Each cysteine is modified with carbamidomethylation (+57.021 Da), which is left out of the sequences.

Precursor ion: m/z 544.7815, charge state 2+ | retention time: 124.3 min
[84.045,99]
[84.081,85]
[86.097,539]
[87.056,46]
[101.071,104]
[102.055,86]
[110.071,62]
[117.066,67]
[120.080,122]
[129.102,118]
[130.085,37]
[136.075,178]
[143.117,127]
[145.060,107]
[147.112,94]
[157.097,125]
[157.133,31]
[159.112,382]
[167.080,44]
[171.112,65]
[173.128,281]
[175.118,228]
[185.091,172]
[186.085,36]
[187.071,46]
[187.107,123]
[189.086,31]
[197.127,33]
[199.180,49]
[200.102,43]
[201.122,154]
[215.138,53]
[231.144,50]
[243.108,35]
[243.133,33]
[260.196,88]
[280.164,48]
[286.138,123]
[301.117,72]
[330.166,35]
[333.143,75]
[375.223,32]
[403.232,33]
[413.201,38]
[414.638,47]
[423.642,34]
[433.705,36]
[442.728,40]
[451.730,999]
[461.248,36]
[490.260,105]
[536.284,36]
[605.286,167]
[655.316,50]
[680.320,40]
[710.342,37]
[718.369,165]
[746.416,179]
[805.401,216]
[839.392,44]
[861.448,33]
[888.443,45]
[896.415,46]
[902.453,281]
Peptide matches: {"SVPSIDSIDR": 0.99}
Modified residues: none
Mass error: -2.3 ppm
Share of listed intensity explained: 58%
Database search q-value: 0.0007
Peptide ends: one end was not made by the enzyme
Peaks accounted for: 175.118 y1, 403.232 y3, 490.260 y4, 605.286 y5, 718.369 y6, 805.401 y7, 902.453 y8, 451.730 y8^2, 187.107 b2, 442.728 y8-H2O^2, 159.112 a2, 157.097 internal PS-CO, 167.080 internal PS-H2O, 173.128 internal SI-CO, 185.091 internal PS, 197.127 internal VP, 201.122 internal SI, 413.201 internal PSID, 86.097 imm L/I

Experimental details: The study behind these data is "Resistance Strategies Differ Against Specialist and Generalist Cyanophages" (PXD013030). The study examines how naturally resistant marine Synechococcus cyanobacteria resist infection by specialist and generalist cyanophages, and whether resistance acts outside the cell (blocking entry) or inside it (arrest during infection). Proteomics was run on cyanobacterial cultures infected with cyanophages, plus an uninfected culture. Recorded for this sample: organism: Synechococcus; treatment: cyanophage infection. The sample was digested using trypsin. Fragment spectra were generated by HCD and measured on Q Exactive.